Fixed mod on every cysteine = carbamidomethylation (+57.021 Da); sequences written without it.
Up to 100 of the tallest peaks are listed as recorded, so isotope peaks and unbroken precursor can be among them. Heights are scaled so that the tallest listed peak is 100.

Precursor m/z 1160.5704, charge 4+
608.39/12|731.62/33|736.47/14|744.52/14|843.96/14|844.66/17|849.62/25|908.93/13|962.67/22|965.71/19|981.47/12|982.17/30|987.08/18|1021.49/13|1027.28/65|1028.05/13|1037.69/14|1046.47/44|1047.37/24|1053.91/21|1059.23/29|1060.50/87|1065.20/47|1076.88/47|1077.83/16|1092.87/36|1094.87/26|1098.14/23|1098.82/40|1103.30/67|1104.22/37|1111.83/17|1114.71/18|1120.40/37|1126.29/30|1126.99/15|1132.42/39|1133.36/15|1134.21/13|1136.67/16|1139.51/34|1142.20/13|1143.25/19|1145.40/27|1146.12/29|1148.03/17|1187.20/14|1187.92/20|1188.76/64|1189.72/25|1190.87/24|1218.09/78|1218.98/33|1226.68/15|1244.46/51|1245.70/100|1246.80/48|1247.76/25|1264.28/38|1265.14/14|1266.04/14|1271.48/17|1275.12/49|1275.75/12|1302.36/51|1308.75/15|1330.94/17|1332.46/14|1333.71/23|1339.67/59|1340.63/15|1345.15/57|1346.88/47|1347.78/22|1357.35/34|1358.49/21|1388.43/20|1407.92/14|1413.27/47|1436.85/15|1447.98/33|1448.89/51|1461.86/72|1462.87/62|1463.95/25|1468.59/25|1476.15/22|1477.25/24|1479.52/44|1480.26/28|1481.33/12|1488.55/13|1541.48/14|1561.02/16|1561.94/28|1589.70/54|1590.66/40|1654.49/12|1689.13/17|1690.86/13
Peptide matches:
1. AKELKEEHGYFEPQQFENPAN(+0.98)PEVHELTTGPELLQQFEGK	60%
2. AKELKEEHGYFEPQQFEN(+0.98)PANPEVHELTTGPELLQQFEGK	15%
Neutral mass: 4638.252 Da
Interpreted peaks for the first candidate:
608.39	y5
731.62	b12++
736.47	y6
849.62	y7
962.67	y8
965.71	b8
1060.50	y28+++
1065.20	b27+++
1076.88	y19++
1098.82	b28+++
1103.30	b18++ or y29+++
1132.42	b29+++
1187.20	b20++
1188.76	y10
1189.72	y10 isotope
1218.09	y22++
1245.70	y11
1246.80	y11 isotope
1275.12	y23++
1302.36	b34+++
1339.67	y24++
1346.88	y12
1347.78	y12 isotope
1413.27	y25++
1447.98	y13
1461.86	b12
1462.87	b12 isotope
1476.15	b25++
1477.25	y26++
1541.48	y27++
1561.02	y14
1589.70	y28++
1654.49	y29++

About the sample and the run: Sample source (organism): Staphylococcus aureus subsp. aureus str. Newman. The sample: strain: Newman; material: cells; medium: chemically defined medium without methionine; treatment: methionine addition after methionine deprivation; dose: 10 mM methionine; time: 240 min after methionine addition; method: Orbitrap Elite, label-free. The digest was prepared with trypsin. Ion dissociation was performed by CID. Low-resolution MS/MS; allow 0.5 m/z on fragment masses.